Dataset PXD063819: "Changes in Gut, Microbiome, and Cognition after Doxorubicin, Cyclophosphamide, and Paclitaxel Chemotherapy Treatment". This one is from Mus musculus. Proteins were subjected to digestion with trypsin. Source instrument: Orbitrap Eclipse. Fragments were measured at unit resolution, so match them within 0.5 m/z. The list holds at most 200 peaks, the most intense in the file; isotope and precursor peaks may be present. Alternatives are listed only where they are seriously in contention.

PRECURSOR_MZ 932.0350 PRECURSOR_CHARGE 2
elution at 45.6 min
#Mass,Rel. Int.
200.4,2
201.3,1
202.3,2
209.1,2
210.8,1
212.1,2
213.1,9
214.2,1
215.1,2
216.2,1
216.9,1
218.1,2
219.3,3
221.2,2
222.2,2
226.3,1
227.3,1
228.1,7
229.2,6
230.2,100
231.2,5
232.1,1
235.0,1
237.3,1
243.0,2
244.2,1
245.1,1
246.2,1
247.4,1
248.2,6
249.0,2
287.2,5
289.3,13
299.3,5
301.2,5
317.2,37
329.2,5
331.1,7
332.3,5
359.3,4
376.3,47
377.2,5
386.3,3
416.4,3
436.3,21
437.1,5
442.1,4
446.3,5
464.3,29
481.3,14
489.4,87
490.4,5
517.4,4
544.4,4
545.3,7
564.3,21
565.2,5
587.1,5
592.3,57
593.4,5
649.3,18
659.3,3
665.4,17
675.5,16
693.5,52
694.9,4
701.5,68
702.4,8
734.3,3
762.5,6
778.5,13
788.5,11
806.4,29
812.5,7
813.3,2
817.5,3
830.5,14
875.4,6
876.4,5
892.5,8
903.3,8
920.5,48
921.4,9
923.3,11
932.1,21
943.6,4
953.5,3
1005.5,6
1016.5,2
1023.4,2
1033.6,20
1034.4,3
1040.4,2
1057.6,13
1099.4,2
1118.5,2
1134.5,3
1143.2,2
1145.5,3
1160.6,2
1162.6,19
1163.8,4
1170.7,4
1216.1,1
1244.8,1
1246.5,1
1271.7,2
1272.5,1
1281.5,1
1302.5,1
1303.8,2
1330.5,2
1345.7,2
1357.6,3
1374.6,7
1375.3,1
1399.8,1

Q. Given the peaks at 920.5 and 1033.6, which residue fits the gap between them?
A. The step is 113.1; leucine or isoleucine (L/I) has residue mass 113.1 and matches it.

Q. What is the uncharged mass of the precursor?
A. Neutral mass: 1862.055 Da; formula: (m/z − 1.00728) × 2.

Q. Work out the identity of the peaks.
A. 489.4 [y2]; 701.5 [y4]; 592.3 [b3]; 693.5 [b4]; 920.5 [b6]; 376.3 [y1]; 317.2 [b1]; 464.3 [b2]; 806.4 [b5]; 564.3 [a3]; 436.3 [a2]; 1033.6 [b7]; 1162.6 [b8]; 665.4 [a4]; 675.5 [b4-H2O]; 830.5 [y5]; 778.5 [a5]; 1057.6 [y7]; 289.3 [a1]; 788.5 [b5-H2O]; 923.3 [parent-H2O 2+]; 921.4 [b6 isotope]; 892.5 [a6]; 702.4 [y4 isotope]; 812.5 [y5-H2O]; 1374.6 [b10]; 490.4 [y2 isotope]; 593.4 [b3 isotope]; 446.3 [b2-H2O]; 377.2 [y1 isotope]; 1163.8 [b8 isotope]; 943.6 [y6]; 1170.7 [y8]; 359.3 [y1-NH3]; 1034.4 [b7 isotope]; 813.3 [y5-H2O isotope]; 1271.7 [y9]

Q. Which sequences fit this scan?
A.
1. (+229.16)-SFQTINIEPDIK(+229.16) | 99%

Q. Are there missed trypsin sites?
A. No site was missed.

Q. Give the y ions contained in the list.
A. y1, y2, y4, y5, y6, y7, y8 and y9.

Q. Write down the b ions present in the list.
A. b1, b2, b3, b4, b5, b6, b7, b8 and b10.

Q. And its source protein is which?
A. Glutathione peroxidase 2 (Gpx2, Q9JHC0), residues 172 to 183.